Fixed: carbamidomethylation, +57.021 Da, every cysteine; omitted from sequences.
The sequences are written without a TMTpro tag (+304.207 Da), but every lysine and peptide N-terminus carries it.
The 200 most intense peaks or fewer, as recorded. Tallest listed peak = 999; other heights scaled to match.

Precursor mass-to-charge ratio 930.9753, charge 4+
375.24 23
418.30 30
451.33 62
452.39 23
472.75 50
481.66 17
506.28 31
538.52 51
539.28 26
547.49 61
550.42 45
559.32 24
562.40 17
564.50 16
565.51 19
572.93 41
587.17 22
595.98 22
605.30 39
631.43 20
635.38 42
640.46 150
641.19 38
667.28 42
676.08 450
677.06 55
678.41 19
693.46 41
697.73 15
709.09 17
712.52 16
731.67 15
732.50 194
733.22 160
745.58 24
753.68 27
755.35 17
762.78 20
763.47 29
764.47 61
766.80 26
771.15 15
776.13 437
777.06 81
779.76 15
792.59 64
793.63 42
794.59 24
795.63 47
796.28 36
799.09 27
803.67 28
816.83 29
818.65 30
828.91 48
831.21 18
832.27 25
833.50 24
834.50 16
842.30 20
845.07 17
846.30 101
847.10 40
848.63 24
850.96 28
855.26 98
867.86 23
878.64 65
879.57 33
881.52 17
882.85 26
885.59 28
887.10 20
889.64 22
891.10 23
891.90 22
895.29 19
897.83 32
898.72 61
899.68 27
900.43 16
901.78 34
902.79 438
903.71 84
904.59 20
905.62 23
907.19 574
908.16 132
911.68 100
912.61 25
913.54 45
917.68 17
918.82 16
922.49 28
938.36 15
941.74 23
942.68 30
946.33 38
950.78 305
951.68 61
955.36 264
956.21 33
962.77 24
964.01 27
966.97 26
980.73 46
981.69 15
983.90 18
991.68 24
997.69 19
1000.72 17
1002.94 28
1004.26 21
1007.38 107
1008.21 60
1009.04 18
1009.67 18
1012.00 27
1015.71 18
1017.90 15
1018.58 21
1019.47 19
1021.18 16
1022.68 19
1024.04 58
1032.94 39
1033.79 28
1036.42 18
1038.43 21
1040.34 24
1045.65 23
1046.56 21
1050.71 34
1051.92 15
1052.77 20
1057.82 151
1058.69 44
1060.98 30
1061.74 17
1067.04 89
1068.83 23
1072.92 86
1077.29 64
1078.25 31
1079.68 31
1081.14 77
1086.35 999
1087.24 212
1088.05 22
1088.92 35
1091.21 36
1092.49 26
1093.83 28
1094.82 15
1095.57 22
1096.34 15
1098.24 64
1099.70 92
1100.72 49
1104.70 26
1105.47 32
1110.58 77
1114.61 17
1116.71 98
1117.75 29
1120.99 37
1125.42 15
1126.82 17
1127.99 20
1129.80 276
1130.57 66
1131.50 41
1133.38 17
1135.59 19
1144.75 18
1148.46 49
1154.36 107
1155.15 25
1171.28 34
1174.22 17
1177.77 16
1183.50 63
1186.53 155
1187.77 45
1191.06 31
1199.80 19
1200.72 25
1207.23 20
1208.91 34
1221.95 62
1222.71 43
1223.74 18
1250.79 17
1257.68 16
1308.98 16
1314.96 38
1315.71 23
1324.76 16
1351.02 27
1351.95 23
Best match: LFQVSTLDAALSGTLSGVEGFTSQEDQEMLSR
Estimated confidence: 99%
Other candidates: -
Mods: only the fixed ones | Formula: C154[13C]7H259N39[15N]2O57S | Theoretical neutral mass: 3719.8525 Da | Species: Homo sapiens | Order taken from the database: F2-Q3, S5-A9, G17-Q24, E25-D26, L30-R32
Peaks accounted for: y20++ at 1086.35, y16++ at 907.19, b10++ at 676.08, b12++ at 776.13, y17++ at 950.78, y21++ at 1129.80, b16++ at 955.36, b11++ at 732.50, y22++ at 1186.53, y19++ at 1057.82, b9++ at 640.46, y8+ at 1007.38, b15++ at 911.68, b14++ at 855.26, b4+ at 792.59, y8+ iso1 at 1008.21, y5+ at 635.38, b4+ iso1 at 793.63, b3+ at 693.46, y4+ at 506.28, b1+ at 418.30, y6+ at 763.47, y3+ at 375.24

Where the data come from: Organism: Homo sapiens. The sample: strain: Ramos; material: cells. Cleavage enzyme: trypsin. Fragmentation used: CID. Low-resolution MS/MS; allow 0.5 m/z on fragment masses.